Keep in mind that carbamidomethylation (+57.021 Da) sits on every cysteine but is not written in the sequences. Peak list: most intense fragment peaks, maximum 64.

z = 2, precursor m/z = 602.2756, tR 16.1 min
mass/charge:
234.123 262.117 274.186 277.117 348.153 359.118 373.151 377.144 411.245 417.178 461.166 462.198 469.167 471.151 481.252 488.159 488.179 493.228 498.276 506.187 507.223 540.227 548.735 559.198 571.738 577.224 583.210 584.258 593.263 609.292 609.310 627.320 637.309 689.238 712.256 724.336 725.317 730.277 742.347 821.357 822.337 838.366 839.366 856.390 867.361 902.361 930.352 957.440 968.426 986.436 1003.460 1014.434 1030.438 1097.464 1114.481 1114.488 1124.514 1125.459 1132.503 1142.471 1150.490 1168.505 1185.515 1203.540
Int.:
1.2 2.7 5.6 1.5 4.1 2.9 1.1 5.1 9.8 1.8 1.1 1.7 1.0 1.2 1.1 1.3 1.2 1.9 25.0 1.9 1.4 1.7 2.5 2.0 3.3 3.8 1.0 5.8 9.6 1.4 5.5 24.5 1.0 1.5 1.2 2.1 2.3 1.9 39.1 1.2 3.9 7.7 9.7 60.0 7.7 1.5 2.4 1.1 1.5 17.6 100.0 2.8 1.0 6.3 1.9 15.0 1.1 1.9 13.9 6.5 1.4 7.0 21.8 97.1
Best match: AEFNDESHVR
Conf.: almost certain
Mods: none | Formula: C50H74N16O19 | Calculated monoisotopic mass: 1202.5316 Da | Mass error: +4.2 ppm | Matched intensity: 82% | Backbone bonds with an ion: 8 of 9 | Measured neutral mass: 1202.537 Da | Residues the ladder does not order: V9-R10
Fragment matches: 234.123 [internal FN-CO], 262.117 [internal FN], 274.186 [y2], 277.117 [internal EF], 348.153 [b3], 359.118 [internal NDE], 377.144 [internal FND], 411.245 [y3], 462.198 [b4], 469.167 [internal DESH], 481.252 [y4-NH3], 493.228 [y8-H2O++], 498.276 [y4], 506.187 [internal EFND], 577.224 [b5], 593.263 [prec-H2O++], 609.310 [y5-H2O], 627.320 [y5], 689.238 [b6-NH3], 724.336 [y6-H2O], 725.317 [y6-NH3], 742.347 [y6], 839.366 [y7-NH3], 856.390 [y7], 902.361 [a8], 930.352 [b8], 986.436 [y8-NH3], 1003.460 [y8], 1114.488 [y9-H2O], 1132.503 [y9], 1203.540 [prec]

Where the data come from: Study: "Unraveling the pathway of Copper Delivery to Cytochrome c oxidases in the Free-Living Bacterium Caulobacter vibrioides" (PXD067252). Species of origin: Caulobacter vibrioides NA1000. Sample details: strain: NA1000; material: whole cells. The peptides come from proteins digested with trypsin. The peptides were measured on timsTOF Pro.